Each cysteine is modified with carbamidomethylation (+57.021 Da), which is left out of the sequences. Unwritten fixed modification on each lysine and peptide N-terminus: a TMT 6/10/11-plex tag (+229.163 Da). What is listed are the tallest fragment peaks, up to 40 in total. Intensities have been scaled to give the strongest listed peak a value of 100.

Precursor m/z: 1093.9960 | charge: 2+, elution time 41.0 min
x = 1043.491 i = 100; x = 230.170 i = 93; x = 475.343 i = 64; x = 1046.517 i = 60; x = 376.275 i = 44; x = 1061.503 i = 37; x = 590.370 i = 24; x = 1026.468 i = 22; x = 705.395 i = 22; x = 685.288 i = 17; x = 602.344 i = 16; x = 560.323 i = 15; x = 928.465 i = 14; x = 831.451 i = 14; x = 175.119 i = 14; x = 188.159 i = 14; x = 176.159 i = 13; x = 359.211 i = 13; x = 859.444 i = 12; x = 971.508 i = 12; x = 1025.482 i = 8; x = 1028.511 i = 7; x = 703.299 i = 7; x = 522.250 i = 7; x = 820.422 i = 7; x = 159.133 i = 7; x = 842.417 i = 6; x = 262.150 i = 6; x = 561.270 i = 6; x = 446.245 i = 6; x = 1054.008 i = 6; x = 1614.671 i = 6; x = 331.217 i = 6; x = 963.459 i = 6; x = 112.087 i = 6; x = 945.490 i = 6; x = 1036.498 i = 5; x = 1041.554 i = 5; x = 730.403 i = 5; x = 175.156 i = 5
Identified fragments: immonium R-NH3 112.087 | whole tag 230.170 | a1 331.217 | b1 359.211 | y1 376.275 | b2 446.245 | y2 475.343 | b7-H3PO4^2 522.250 | y3 590.370 | b3 602.344 | y4 705.395 | b4 730.403 | y5 820.422 | a5 831.451 | b5-NH3 842.417 | b5 859.444 | b6-H3PO4 928.465 | y7-H2O 1028.511 | b7-H3PO4 1043.491 | y7 1046.517 | b12-H3PO4 1614.671
Rank 1: ESRQES(+79.97)DPEDDDVK (99%)
Modifications: phosphorylation on S6 | Chemical formula: C80[13C]8H142N21[15N]2O39P | Theoretical neutral mass: 2185.9782 Da | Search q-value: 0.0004 | Source protein: Pinin (PNN, Q9H307) | Location: 95-108 | Precursor neutral mass: 2185.977 Da

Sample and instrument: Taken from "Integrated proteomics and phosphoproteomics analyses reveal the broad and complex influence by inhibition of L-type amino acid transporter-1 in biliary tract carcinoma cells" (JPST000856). The biological material was derived from Homo sapiens. Sample details: strain: KKU-100; material: biliary tract cancer cells; extract: IMAC phosphopeptide enrichment. Protein digestion was performed with trypsin. The instrument was Q Exactive.